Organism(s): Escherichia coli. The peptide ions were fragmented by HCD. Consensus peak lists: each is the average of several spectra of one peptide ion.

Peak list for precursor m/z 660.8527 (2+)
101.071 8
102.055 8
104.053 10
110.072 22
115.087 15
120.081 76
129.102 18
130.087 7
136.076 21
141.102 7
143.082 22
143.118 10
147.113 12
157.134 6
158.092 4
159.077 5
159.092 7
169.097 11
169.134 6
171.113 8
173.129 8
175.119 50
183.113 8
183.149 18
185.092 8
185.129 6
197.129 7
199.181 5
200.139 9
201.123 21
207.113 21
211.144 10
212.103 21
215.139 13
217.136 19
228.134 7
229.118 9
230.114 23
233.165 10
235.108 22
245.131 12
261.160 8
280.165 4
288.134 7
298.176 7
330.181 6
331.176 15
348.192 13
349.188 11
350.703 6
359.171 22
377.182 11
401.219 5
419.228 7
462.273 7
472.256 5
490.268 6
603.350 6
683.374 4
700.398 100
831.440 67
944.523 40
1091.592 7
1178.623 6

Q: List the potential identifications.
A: AASFIMPSIIDR (firm, 99%)

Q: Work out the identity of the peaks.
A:
  175.119 y1
  603.350 y5
  700.398 y6
  350.703 y6(2+)
  831.440 y7
  944.523 y8
  1091.592 y9
  1178.623 y10
  143.082 b2
  230.114 b3
  377.182 b4
  490.268 b5
  158.092 y1-NH3
  683.374 y6-NH3
  212.103 b3-H2O
  359.171 b4-H2O
  472.256 b5-H2O
  115.087 a2
  349.188 a4
  462.273 a5
  159.077 internal AS
  173.129 internal SI-CO
  183.113 internal SI-H2O
  185.092 internal PS
  201.123 internal SI
  207.113 internal SF-CO
  217.136 internal IM-CO
  229.118 internal ID
  233.165 internal FI-CO
  235.108 internal SF
  245.131 internal IM
  261.160 internal FI
  280.165 internal PSI-H2O
  298.176 internal PSI
  330.181 internal SFI-H2O
  348.192 internal SFI
  419.228 internal ASFI
  104.053 imm M
  120.081 imm F

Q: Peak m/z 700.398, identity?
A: m/z 700.398, ion y6, the last 6 residues (PSIIDR), charge 1+.